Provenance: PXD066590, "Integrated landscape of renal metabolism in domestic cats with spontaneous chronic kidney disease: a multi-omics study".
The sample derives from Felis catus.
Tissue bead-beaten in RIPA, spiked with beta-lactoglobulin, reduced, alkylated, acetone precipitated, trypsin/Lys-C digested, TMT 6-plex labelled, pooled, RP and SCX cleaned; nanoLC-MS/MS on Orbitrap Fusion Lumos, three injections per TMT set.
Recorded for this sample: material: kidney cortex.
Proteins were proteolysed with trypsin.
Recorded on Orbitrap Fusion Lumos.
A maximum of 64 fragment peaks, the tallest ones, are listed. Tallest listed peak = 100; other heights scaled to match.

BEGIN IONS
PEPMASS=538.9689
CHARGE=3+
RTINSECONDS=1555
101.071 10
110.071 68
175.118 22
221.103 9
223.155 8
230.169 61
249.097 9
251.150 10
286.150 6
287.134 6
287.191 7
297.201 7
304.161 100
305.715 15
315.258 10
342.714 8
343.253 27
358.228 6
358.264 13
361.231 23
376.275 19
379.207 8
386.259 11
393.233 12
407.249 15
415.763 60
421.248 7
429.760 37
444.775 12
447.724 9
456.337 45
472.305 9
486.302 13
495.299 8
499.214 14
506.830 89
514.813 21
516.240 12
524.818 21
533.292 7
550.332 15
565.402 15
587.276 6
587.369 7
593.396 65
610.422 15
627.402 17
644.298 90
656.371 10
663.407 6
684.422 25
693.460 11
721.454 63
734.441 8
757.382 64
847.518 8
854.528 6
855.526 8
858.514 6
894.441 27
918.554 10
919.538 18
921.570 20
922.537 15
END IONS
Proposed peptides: {"[+229.1629]-ILHQHLGAPDER": "very high, 99%"}
Mods: a TMT 6/10/11-plex tag on the N-terminus
Elemental formula: C68[13C]4H116N21[15N]O20
Monoisotopic mass: 1613.8841 Da
Explained intensity: 65%
Protein match: C2 domain-containing protein (MYOF, A0ABI7XJ63)
Precursor neutral mass: 1613.885 Da
Fragment assignments:
101.07  immonium Q
110.07  immonium H
175.12  y1
223.16  internal-LH-CO
230.17  tag ion
251.15  internal-LH
286.15  y2-H2O
287.13  y2-NH3
297.20  b3²⁺
304.16  y2
315.26  a1
343.25  b1
361.23  b4²⁺
379.21  internal-LHQ
421.25  b5-NH3²⁺
429.76  b5²⁺
447.72  y8²⁺
456.34  b2
486.30  b6²⁺
499.21  y4-NH3
514.81  b7²⁺
516.24  y4
533.29  precursor-NH3³⁺
550.33  b8²⁺
565.40  a3
587.28  y5
593.40  b3
644.30  y6
656.37  b10²⁺
693.46  a4
721.45  b4
757.38  y7
858.51  b5
894.44  y8